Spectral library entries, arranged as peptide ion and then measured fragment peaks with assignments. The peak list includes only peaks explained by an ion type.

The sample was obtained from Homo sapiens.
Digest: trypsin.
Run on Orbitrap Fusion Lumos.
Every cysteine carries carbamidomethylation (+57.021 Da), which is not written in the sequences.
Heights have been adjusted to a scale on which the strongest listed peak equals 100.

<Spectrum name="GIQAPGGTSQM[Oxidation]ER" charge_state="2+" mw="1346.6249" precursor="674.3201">
<mz>143.118 155.081 171.113 172.108 175.119 200.103 242.150 271.176 299.171 342.213 370.208 457.720 489.719 525.238 580.261 589.269 665.314 665.804 666.283 767.337 817.380 824.357 881.378 914.432 960.422 961.404 978.430 985.470 1049.468 1177.527</mz>
<relInt>12 3 15 6 10 9 3 3 56 4 14 4 40 7 4 3 4 4 6 3 4 4 10 43 3 7 100 8 16 3</relInt>
<assignment>"a2" "internal PG" "b2" "internal QA-CO" "y1" "internal QA" "internal IQ" "a3" "b3" "a4" "b4" "y9-CH4SO 2+" "y9 2+" "y10 2+" "y11-H2O 2+" "y11 2+" "precursor-H2O 2+" "precursor-NH3 2+" "y5" "y6" "y8-CH4SO" "y7" "y8" "y9-CH4SO" "y9-H2O" "y9-NH3" "y9" "y10-CH4SO" "y10" "y11"</assignment>
</Spectrum>
ID confidence: secure

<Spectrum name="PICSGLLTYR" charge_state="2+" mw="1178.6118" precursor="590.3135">
<mz>133.043 136.076 175.119 183.149 211.144 248.070 274.122 305.091 338.182 343.179 371.174 418.175 439.229 458.207 476.239 485.245 541.786 552.314 628.312 665.398 722.419 809.451 951.472 952.459 969.482 1082.566</mz>
<relInt>4 1 4 64 23 1 2 1 2 2 10 2 5 1 1 3 1 6 1 3 14 32 2 3 100 16</relInt>
<assignment>"imm C(cam)" "imm Y" "y1" "a2" "b2" "internal CS" "internal IC" "internal CSG" "y2" "a3" "b3" "internal ICSG" "y3" "b4" "y8-H2O 2+" "y8 2+" "y9 2+" "y4" "b6" "y5" "y6" "y7" "y8-H2O" "y8-NH3" "y8" "y9"</assignment>
</Spectrum>
ID confidence: secure